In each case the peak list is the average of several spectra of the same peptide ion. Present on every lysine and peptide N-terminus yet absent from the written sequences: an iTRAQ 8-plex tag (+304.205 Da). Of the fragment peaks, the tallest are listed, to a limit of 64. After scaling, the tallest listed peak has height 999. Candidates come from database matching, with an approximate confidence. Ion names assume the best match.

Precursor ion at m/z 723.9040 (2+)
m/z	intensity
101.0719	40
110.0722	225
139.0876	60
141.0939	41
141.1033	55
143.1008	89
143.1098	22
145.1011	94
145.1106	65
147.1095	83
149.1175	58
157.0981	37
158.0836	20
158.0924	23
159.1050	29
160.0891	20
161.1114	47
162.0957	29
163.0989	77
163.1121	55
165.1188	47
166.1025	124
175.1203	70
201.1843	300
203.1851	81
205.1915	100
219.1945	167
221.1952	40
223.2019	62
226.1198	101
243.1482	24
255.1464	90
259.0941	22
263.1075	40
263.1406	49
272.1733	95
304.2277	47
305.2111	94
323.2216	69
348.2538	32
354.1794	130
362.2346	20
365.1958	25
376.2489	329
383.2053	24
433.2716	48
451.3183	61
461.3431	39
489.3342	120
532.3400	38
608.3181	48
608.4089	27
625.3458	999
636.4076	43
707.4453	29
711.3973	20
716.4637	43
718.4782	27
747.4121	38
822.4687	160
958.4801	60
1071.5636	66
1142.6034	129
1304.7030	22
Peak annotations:
175.1203	y1 +R
272.1733	y2 +P
625.3458	y5 +PQQ
958.4801	y8 +FAD
1071.5636	y9 +L
376.2489	b1 +A
489.3342	b2 +L
636.4076	b3 +F
707.4453	b4 +A
822.4687	b5 +D
158.0924	y1-NH3
255.1464	y2-NH3
383.2053	y3-NH3
608.3181	y5-NH3
348.2538	a1
461.3431	a2
608.4089	a3
226.1198	int(PQ)
354.1794	int(PQQ)
101.0719	imm. Q
305.2111	tag ion
Match: ALFADPQQPR [0.99]
Formula: C58[13C]7H103N18[15N]O18
Bond coverage: 7 of 9

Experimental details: Material from Escherichia coli was analysed. How were the ions fragmented? By HCD.